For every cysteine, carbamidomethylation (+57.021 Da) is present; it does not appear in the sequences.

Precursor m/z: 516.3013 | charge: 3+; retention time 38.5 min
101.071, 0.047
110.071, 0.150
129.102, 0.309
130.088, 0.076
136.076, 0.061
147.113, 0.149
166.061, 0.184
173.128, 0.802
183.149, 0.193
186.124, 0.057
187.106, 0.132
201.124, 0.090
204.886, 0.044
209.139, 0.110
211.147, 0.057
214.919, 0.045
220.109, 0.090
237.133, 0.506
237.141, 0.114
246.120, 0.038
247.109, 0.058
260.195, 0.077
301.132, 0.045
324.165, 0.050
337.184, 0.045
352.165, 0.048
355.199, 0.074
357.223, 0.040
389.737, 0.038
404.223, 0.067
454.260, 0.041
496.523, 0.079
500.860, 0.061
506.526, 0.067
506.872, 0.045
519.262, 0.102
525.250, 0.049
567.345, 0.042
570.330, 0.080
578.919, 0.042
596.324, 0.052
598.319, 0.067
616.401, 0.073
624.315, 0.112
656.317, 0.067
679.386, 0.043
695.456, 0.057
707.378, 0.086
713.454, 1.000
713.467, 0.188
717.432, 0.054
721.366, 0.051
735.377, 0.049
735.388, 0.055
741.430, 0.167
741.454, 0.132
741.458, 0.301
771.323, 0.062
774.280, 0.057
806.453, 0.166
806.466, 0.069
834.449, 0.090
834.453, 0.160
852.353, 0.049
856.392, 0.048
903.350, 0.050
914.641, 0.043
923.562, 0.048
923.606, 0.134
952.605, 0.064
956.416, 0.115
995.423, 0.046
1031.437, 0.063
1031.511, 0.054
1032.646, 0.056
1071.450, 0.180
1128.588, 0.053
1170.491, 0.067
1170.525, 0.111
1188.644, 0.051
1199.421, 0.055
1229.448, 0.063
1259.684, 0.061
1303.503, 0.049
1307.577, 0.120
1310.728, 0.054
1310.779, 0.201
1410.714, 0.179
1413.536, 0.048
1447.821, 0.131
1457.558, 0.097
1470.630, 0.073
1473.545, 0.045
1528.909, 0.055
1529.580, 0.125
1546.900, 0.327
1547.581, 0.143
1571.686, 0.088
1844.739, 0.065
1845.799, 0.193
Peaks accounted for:
147.113: y1 +K
260.195: y2 +L
616.401: y6
713.454: y7 +P
923.606: y9 +PI
1310.779: y13
1447.821: y14 +H
237.133: b2 +VH
324.165: b3 +S
624.315: b6 +S[Formyl]GK
721.366: b7 +P
834.449: b8 +I
1188.644: b12
129.102: y1-H2O
130.088: y1-NH3
695.456: y7-H2O
209.139: a2
806.453: a8
1546.900: p
355.199: internal PASV
110.071: imm. H
Peptide: VHSS[Formyl]GKPIPASVVLK - 0.55; VHS[Formyl]SGKPIPASVVLK - 0.30

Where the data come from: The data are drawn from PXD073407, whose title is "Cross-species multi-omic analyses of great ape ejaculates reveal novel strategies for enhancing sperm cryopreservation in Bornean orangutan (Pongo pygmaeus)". Organisms in this study: Pan troglodytes and Pongo pygmaeus. Conditions of this sample: material: sperm cells. enzyme=trypsin. Acquisition was done on Orbitrap Fusion.